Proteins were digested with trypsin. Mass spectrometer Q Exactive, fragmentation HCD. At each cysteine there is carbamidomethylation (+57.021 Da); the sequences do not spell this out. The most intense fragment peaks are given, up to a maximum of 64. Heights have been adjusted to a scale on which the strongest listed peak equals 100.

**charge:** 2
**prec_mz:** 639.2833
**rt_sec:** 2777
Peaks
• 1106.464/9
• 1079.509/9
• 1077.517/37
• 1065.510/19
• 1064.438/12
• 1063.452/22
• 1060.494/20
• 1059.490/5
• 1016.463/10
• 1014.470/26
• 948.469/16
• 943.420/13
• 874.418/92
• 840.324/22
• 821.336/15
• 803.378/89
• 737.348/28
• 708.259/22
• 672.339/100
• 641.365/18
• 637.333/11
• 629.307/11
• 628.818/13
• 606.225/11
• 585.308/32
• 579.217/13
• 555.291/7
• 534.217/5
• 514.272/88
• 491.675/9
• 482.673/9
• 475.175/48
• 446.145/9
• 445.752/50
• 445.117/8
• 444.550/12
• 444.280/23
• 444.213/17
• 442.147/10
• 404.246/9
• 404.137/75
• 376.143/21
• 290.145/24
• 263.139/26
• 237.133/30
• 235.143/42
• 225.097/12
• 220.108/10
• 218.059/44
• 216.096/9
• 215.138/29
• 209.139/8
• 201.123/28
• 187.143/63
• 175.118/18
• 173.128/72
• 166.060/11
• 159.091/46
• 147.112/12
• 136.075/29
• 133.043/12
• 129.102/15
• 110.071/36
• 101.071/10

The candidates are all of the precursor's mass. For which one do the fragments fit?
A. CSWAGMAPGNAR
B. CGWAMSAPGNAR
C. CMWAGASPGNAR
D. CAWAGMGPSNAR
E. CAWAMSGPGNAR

Chosen: B (CGWAMSAPGNAR). The b and y ion matches total 3 for A, 10 for B, 4 for C, 1 for D and 2 for E.

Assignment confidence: 99%
Fragment assignments:
a1+ 133.043
immonium W 159.091
y1+ 175.118
b2+ 218.059
a3+ 376.143
b3+ 404.137
b4+ 475.175
y5+ 514.272
y6+ 585.308
y7+ 672.339
y8+ 803.378
y9+ 874.418
y10+ 1060.494